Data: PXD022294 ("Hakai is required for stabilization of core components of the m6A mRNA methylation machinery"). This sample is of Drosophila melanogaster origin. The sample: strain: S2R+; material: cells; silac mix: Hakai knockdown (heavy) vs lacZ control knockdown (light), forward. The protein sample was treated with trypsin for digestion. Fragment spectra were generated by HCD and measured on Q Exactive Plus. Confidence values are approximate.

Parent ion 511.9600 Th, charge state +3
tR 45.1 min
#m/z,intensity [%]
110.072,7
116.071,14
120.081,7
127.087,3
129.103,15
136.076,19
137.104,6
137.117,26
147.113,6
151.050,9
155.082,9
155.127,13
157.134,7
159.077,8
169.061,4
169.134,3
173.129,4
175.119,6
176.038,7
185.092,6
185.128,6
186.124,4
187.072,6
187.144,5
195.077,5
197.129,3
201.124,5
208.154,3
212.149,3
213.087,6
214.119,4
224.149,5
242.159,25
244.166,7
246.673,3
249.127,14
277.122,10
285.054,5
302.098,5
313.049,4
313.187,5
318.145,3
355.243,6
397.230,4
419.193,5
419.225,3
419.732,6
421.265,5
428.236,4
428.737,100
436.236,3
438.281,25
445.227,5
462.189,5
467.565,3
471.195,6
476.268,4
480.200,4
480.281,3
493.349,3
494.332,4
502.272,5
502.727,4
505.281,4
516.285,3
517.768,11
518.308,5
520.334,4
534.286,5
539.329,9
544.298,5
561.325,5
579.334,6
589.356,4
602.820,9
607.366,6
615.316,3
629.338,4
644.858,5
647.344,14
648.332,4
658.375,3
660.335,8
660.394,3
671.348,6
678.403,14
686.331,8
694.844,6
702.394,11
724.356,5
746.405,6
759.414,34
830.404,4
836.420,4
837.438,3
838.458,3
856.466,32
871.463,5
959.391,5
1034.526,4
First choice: AK[+8.0142]NVVSAPGYTPVSK[+8.0142] (prob. 99%)
Mass error: +3.1 ppm
Bonds covered: 11 of 14
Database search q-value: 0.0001
Source protein: Rab proteins geranylgeranyltransferase component A (Rep, Q9V8W3)
Location: 303-317
Protein's organism: Drosophila melanogaster
Order not fixed by the main ion series: A1-K2, N3-V4, P12-V13
Fragment annotation:
  155.127 y1+ +K[+8.0142]
  242.159 y2+ +S
  438.281 y4+ +PV
  539.329 y5+ +T
  702.394 y6+ +Y
  759.414 y7+ +G
  856.466 y8+ +P
  428.737 y8++
  208.154 b2+ +AK[+8.0142]
  421.265 b4+ +NV
  520.334 b5+ +V
  607.366 b6+ +S
  678.403 b7+ +A
  137.117 y1-H2O+
  224.149 y2-H2O+
  838.458 y8-H2O+
  419.732 y8-H2O++
  589.356 b6-H2O+
  660.394 b7-H2O+
  127.087 int(PG-CO)
  155.082 int(PG)
  159.077 int(SA)
  169.134 int(PV-CO)
  186.124 int(NV-CO)
  197.129 int(PV)
  214.119 int(NV)
  313.187 int(NVV)
  318.145 int(PGY)
  419.193 int(PGYT)
  615.316 int(PGYTPV)
  136.076 imm. Y